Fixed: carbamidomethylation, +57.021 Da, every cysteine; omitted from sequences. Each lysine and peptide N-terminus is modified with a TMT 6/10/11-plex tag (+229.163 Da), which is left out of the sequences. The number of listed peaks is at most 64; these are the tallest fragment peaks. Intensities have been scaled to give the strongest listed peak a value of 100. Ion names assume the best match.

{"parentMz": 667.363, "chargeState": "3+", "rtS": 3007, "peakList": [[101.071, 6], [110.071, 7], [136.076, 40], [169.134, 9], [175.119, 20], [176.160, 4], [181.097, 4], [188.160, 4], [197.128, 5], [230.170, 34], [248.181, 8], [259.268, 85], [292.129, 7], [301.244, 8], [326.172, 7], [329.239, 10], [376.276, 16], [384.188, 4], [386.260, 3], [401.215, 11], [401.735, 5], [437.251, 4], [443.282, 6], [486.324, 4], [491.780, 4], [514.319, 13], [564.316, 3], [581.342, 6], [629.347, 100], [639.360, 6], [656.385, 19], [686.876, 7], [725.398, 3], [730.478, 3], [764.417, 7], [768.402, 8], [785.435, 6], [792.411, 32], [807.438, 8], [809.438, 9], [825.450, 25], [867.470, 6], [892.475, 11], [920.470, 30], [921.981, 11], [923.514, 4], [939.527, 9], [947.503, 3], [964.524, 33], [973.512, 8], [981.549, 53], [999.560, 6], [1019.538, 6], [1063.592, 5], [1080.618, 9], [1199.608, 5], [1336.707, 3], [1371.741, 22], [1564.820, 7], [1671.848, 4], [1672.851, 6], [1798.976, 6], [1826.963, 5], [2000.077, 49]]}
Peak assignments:
175.12,y1 +R
401.22,y3 +PE
656.39,y5 +VR
785.44,y6 +E
981.55,y8 +PV
1080.62,y9 +V
1371.74,y11 +YQ
1671.85,y15
329.24,b1 +V
386.26,b2 +G
443.28,b3 +G
514.32,b4 +A
629.35,b5 +N(+0.98)
792.41,b6 +Y
920.47,b7 +Q
1019.54,b8 +V
384.19,y3-NH3
639.36,y5-NH3
768.40,y6-NH3
867.47,y7-NH3
964.52,y8-NH3
1063.59,y9-NH3
301.24,a1
486.32,a4
764.42,a6
892.48,a7
2000.08,precursor
169.13,internal-VP-CO
197.13,internal-VP
292.13,internal-YQ
326.17,internal-PVE
581.34,internal-PVEVR
101.07,imm. Q
136.08,imm. Y
230.17,cleaved tag
1672.85,y15 isotope
Peptide: VGGAN(+0.98)YQVPVEVRPER 99%
Chemical formula: C85[13C]4H143N24[15N]O27
Intensity explained: 69%
Cleavages seen: 12 of 15
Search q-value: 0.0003
Neutral mass: 1999.067 Da
Residues the ladder does not order: P9-V10, V12-R13, P14-E15

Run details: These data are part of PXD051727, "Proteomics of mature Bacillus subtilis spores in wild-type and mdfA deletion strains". This one is from Bacillus subtilis PY79. Conditions of this sample: strain: PY79; material: mature spores; extract: high pH reversed-phase peptide fraction; fraction: 2. For digestion, trypsin was used. The data come from Orbitrap Fusion.